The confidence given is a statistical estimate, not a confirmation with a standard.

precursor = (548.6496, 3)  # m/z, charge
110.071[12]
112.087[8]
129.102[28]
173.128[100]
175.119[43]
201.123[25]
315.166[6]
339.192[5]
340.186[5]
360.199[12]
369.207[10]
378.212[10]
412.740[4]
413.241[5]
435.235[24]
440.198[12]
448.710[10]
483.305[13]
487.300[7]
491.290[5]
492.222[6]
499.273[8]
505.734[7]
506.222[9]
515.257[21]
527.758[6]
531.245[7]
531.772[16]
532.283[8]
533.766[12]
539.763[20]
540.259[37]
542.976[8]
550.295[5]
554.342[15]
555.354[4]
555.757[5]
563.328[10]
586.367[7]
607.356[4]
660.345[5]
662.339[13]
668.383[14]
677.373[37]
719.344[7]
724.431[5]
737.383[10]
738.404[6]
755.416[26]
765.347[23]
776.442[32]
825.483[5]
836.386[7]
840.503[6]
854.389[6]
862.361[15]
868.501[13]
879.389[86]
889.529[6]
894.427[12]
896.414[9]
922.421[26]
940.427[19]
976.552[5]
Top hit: RAIAAANSLVNKPYR
Confidence: high, 99%
PTMs: none
Elemental formula: C72H122N24O20
Monoisotopic mass: 1642.9267 Da
Error: +0.2 ppm
Protein match: Peptidoglycan endopeptidase (Amuc_0154, B2ULV4)
Organism: Akkermansia muciniphila
Precursor neutral mass: 1642.927 Da
What each peak is: 175.119: y1; 435.235: y3; 563.328: y4; 677.373: y5; 339.192: y5(2+); 776.442: y6; 889.529: y7; 976.552: y8; 483.305: b5; 554.342: b6; 668.383: b7; 755.416: b8; 378.212: b8(2+); 868.501: b9; 660.345: y5-17; 369.207: b8-18(2+); 840.503: a9; 542.976: parent-17(3+); 315.166: int(NSL); 112.087: R-17 immonium

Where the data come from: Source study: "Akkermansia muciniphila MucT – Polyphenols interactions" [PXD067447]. Taxon: Akkermansia muciniphila ATCC BAA-835. Experimental condition: strain: MucT (ATCC BAA-835); material: cells; medium: basal medium; treatment: vehicle control; time: 12 h. Enzyme used for proteolysis: trypsin. Measured on Orbitrap Exploris 480 (HCD).